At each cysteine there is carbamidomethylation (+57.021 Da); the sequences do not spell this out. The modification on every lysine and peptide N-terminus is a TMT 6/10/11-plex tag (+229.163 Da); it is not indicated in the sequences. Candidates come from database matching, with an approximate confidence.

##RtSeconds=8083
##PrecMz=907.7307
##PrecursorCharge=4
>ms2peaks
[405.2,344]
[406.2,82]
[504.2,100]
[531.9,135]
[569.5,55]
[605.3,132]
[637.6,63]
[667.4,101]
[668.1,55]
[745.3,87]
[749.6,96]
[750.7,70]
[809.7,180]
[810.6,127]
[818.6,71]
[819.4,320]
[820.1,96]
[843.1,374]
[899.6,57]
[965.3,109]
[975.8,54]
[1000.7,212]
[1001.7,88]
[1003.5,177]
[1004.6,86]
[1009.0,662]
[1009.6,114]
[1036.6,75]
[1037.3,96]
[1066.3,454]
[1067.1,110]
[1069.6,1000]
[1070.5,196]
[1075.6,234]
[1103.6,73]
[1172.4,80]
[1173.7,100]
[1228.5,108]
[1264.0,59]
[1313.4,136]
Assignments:
405.2	y3+
406.2	y3+ M+1
504.2	y4+
531.9	b7++
605.3	y5+
667.4	b10++
745.3	b12++
749.6	y14++
809.7	b13++
818.6	y7+
965.3	b16++
1000.7	b17++
1003.5	y9+
1004.6	y9+ M+1
1066.3	b18++
1173.7	y11+
1228.5	b21++ or b9-H2O+
1264.0	b22++
1313.4	b23++
Interpretation: ERESFLAPSSGVQPTLAMPNIAVGQNVTVTER (probable)
Mods: only the fixed ones
Chemical formula: C154[13C]4H260N43[15N]O51S
Matched intensity: 41%
Cleavages seen: 14 of 31
From protein: Desmoglein-2 (DSG2, Q14126)
Measured neutral mass: 3626.894 Da
Order not fixed by the main ion series: E1-A7, P8-S10, G11-V12, P14-L16, P19-I21, G24-Q25, N26-V27, T30-R32

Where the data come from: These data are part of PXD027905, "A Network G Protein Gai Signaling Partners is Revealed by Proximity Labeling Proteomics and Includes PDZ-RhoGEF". The material is from Homo sapiens. The digesting enzyme was trypsin. Instrument used: Orbitrap Fusion. Fragmentation used: CID. Fragment tolerance: 0.5 m/z.